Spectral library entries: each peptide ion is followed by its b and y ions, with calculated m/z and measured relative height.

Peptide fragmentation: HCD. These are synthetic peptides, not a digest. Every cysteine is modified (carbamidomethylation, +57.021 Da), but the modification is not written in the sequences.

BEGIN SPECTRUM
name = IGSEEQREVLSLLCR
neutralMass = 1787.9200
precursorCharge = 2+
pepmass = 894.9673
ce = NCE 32
m/z | height [%] | assignment
:--- | :--- | :---
175.119 | 51 | y1
258.145 | 4 | b3
335.150 | 16 | y2
387.187 | 3 | b4
448.234 | 12 | y3
514.754 | 5 | b9++
516.230 | 3 | b5
561.318 | 13 | y4
573.327 | 5 | y9++
614.812 | 10 | b11++
637.356 | 100 | y10++
648.350 | 30 | y5
701.877 | 48 | y11++
761.434 | 26 | y6
800.390 | 12 | b7
809.914 | 5 | y13++
838.425 | 5 | y14++
860.502 | 26 | y7
929.432 | 13 | b8
989.545 | 34 | y8
1028.501 | 12 | b9
1141.585 | 13 | b10
1228.617 | 15 | b11
1341.701 | 17 | b12
1454.785 | 17 | b13
1614.816 | 9 | b14
END SPECTRUM

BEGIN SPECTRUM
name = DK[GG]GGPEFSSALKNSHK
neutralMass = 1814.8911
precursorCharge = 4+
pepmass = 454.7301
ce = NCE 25
m/z | height [%] | assignment
:--- | :--- | :---
147.113 | 6 | y1
179.590 | 3 | b2++
208.100 | 3 | b3++
236.611 | 8 | b4++
284.172 | 1 | y2
285.138 | 8 | b5++
324.514 | 1 | y9+++
349.659 | 9 | b6++
358.172 | 9 | b2
363.716 | 1 | y6++
371.204 | 2 | y3
373.537 | 8 | y10+++
399.235 | 5 | y7++
415.194 | 8 | b3
423.193 | 2 | b7++
442.751 | 17 | y8++
448.902 | 62 | y12+++
466.709 | 1 | b8++
467.909 | 7 | y13+++
472.215 | 30 | b4
485.247 | 5 | y4
486.267 | 61 | y9++
559.801 | 100 | y10++
567.629 | 3 | y15+++
569.268 | 7 | b5
613.342 | 7 | y5
624.323 | 36 | y11++
666.333 | 4 | b12++
672.849 | 33 | y12++
698.310 | 19 | b6
701.360 | 2 | y13++
726.426 | 4 | y6
729.870 | 7 | y14++
797.463 | 3 | y7
845.379 | 1 | b7
884.495 | 2 | y8
971.527 | 1 | y9
1118.595 | 1 | y10
END SPECTRUM

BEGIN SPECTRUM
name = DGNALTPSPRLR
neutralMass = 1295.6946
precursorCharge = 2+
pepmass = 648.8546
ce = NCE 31
m/z | height [%] | assignment
:--- | :--- | :---
175.119 | 9 | y1
287.099 | 13 | b3
288.203 | 2 | y2
358.136 | 17 | b4
363.224 | 10 | y6++
413.748 | 7 | y7++
470.290 | 3 | y8++
471.220 | 4 | b5
505.809 | 4 | y9++
541.357 | 2 | y4
562.830 | 3 | y10++
572.267 | 3 | b6
591.341 | 100 | y11++
628.389 | 2 | y5
725.442 | 27 | y6
826.489 | 14 | y7
939.573 | 5 | y8
1009.506 | 3 | b10
1010.611 | 1 | y9
1122.590 | 4 | b11
END SPECTRUM

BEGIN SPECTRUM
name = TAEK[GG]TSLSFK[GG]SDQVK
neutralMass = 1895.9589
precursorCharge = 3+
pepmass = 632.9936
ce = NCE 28
m/z | height [%] | assignment
:--- | :--- | :---
147.113 | 26 | y1
173.092 | 65 | b2
246.181 | 10 | y2
302.135 | 7 | b3
374.240 | 9 | y3
409.722 | 28 | y6++
423.222 | 2 | b7++
466.738 | 2 | b8++
483.256 | 51 | y7++
489.267 | 18 | y4
526.772 | 50 | y8++
544.273 | 13 | b4
576.299 | 100 | y5
583.314 | 12 | y9++
626.830 | 9 | y10++
645.320 | 8 | b5
661.341 | 6 | b10++
677.354 | 23 | y11++
732.352 | 12 | b6
762.370 | 2 | b12++
798.423 | 51 | y12++
818.437 | 63 | y6
826.400 | 3 | b13++
845.436 | 25 | b7
862.944 | 83 | y13++
875.934 | 4 | b14++
898.463 | 20 | y14++
932.468 | 12 | b8
965.505 | 34 | y7
1052.537 | 49 | y8
1079.537 | 7 | b9
1165.621 | 6 | y9
1252.653 | 11 | y10
1353.701 | 11 | y11
END SPECTRUM

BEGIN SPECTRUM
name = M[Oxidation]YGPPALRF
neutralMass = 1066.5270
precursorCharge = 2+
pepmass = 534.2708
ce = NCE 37
m/z | height [%] | assignment
:--- | :--- | :---
166.086 | 8 | y1
302.184 | 7 | y5++
311.106 | 44 | b2
322.187 | 10 | y2
350.711 | 29 | y6++
368.127 | 23 | b3
435.271 | 8 | y3
506.309 | 14 | y4
603.361 | 71 | y5
700.414 | 78 | y6
757.436 | 100 | y7
920.499 | 18 | y8
END SPECTRUM

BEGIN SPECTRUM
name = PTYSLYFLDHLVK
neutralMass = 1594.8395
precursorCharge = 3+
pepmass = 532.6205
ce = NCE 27
m/z | height [%] | assignment
:--- | :--- | :---
147.113 | 32 | y1
199.108 | 32 | b2
246.181 | 17 | y2
248.666 | 6 | y4++
306.179 | 5 | y5++
359.265 | 10 | y3
362.171 | 10 | b3
362.721 | 22 | y6++
436.255 | 47 | y7++
449.203 | 22 | b4
496.324 | 28 | y4
517.787 | 23 | y8++
562.287 | 45 | b5
574.329 | 14 | y9++
611.351 | 85 | y5
617.845 | 31 | y10++
619.298 | 28 | b10++
675.840 | 24 | b11++
699.377 | 71 | y11++
724.435 | 100 | y6
725.350 | 45 | b6
749.901 | 61 | y12++
871.504 | 90 | y7
1034.567 | 33 | y8
1100.530 | 4 | b9
1147.651 | 6 | y9
1234.683 | 12 | y10
1237.589 | 1 | b10
END SPECTRUM

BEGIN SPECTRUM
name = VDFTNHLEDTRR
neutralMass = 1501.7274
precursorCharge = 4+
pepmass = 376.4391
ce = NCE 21
m/z | height [%] | assignment
:--- | :--- | :---
175.119 | 4 | y1
215.103 | 12 | b2
216.638 | 100 | y3++
274.151 | 3 | y4++
309.498 | 1 | y7+++
338.672 | 2 | y5++
347.513 | 3 | y8+++
381.195 | 12 | y9+++
395.214 | 7 | y6++
430.218 | 62 | y10+++
463.219 | 12 | b4
463.744 | 11 | y7++
468.560 | 98 | y11+++
520.765 | 22 | y8++
571.289 | 56 | y9++
644.823 | 1 | y10++
END SPECTRUM